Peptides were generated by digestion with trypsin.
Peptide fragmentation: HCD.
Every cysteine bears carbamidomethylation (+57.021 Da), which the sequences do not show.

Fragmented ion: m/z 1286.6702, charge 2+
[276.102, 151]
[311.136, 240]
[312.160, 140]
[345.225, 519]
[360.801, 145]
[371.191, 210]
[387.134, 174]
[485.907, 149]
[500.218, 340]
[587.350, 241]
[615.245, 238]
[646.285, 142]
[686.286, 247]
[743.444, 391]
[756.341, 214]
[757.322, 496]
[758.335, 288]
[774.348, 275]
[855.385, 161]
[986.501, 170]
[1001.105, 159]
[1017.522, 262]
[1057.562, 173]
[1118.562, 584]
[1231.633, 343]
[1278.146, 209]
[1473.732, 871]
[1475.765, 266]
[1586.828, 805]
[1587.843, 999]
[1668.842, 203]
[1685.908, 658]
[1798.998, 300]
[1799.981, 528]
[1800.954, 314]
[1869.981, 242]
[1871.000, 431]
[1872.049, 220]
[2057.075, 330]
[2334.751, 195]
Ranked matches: {"QSGMIDAALVLNQLTCNGVLEGIR": "90%"}
Formula: C108H186N32O36S2
Theoretical neutral mass: 2571.3149 Da
Matched intensity: 68%
Observed mass: 2571.326 Da
Ions assigned: {"y_3+": 345.23, "y_5+": 587.35, "y_7+": 743.44, "y_9+": 1017.52, "y_10+": 1118.56, "y_11+": 1231.63, "y_13+": 1473.73, "y_14+": 1586.83, "y_15+": 1685.91, "y_16+": 1799.00, "b_8+": 774.35, "b_10+": 986.50, "y_15-NH3+": 1668.84, "b_4-NH3+": 387.13, "b_5-NH3+": 500.22, "b_6-NH3+": 615.25, "b_7-NH3+": 686.29, "b_8-H2O+": 756.34, "b_8-NH3+": 757.32, "parent-NH3++": 1278.15, "internal-SGM": 276.10, "internal-IDAA": 371.19, "y_14+ M+1": 1587.84}